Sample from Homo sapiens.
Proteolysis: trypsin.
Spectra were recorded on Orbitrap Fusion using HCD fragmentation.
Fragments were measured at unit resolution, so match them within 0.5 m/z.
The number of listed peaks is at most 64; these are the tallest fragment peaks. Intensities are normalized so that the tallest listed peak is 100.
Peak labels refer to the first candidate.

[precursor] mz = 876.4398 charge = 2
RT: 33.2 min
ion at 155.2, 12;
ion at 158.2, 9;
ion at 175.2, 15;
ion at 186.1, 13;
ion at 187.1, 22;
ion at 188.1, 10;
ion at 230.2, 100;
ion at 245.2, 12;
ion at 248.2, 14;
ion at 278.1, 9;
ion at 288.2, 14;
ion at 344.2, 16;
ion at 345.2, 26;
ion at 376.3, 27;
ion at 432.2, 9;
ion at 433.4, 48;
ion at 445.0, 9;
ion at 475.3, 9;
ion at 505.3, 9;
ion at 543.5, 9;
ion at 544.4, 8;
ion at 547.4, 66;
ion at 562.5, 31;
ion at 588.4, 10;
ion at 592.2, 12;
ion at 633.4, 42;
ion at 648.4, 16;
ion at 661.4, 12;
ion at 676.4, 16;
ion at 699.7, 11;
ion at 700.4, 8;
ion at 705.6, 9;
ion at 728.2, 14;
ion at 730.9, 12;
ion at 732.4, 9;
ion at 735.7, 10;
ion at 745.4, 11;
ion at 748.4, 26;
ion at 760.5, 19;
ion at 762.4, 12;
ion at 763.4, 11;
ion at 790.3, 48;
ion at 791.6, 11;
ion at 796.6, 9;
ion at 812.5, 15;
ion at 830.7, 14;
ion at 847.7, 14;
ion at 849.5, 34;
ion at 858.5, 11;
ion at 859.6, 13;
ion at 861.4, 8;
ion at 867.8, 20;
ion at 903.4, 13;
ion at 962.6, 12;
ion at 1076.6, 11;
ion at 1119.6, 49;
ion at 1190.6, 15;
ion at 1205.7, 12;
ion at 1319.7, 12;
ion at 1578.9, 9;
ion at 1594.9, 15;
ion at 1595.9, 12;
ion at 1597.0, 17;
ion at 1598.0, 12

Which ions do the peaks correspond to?
376.3: y1 +K[+229.1629]
433.4: y2 +G
562.5: y3 +E
633.4: y4 +A
748.4: y5 +D
849.5: y6 +T
962.6: y7 +L
1076.6: y8 +N
1205.7: y9 +E
345.2: b1 +[+229.1629]-D
432.2: b2 +S
547.4: b3 +D
676.4: b4 +E
790.3: b5 +N
903.4: b6 +L
1119.6: b8 +TD
1190.6: b9 +A
1319.7: b10 +E
648.4: a4
762.4: a5
867.8: prec-H2O^2

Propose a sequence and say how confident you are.
[+229.1629]-DSDENLTDAEGK[+229.1629] [0.99]

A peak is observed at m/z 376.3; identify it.
At m/z 376.3 the ion is y1, which denotes the last residue (K), charge 1+.

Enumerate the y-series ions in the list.
y1, y2, y3, y4, y5, y6, y7, y8 and y9.